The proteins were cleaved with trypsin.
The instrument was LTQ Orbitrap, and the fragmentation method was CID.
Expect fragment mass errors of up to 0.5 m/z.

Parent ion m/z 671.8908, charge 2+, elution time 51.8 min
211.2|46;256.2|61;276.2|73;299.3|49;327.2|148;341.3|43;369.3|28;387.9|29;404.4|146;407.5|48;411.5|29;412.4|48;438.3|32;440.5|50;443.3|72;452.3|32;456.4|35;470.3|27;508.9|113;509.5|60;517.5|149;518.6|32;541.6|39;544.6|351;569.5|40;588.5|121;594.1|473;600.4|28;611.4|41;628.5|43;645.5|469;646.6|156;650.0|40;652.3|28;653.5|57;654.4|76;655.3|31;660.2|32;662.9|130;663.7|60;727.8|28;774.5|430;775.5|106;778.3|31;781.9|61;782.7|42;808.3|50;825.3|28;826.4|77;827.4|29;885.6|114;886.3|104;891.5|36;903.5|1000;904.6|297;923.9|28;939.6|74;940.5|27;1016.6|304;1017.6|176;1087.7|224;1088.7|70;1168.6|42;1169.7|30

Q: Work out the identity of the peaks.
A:
m/z 276.2: y2
m/z 404.4: y3
m/z 517.5: y4
m/z 588.5: y5
m/z 645.5: y6
m/z 774.5: y7
m/z 387.9: y7(2+)
m/z 903.5: y8
m/z 452.3: y8(2+)
m/z 1016.6: y9
m/z 508.9: y9(2+)
m/z 1087.7: y10
m/z 544.6: y10(2+)
m/z 594.1: y11(2+)
m/z 256.2: b3
m/z 327.2: b4
m/z 440.5: b5
m/z 569.5: b6
m/z 826.4: b9
m/z 939.6: b10
m/z 628.5: y6-NH3
m/z 885.6: y8-H2O
m/z 299.3: a4
m/z 412.4: a5
m/z 662.9: precursor-H2O(2+)
m/z 518.6: y4 M+1
m/z 646.6: y6 M+1
m/z 775.5: y7 M+1
m/z 827.4: b9 M+1
m/z 904.6: y8 M+1
m/z 940.5: b10 M+1
m/z 1017.6: y9 M+1
m/z 1088.7: y10 M+1

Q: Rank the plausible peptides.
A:
* GVVAIEEGAIKTR: 99%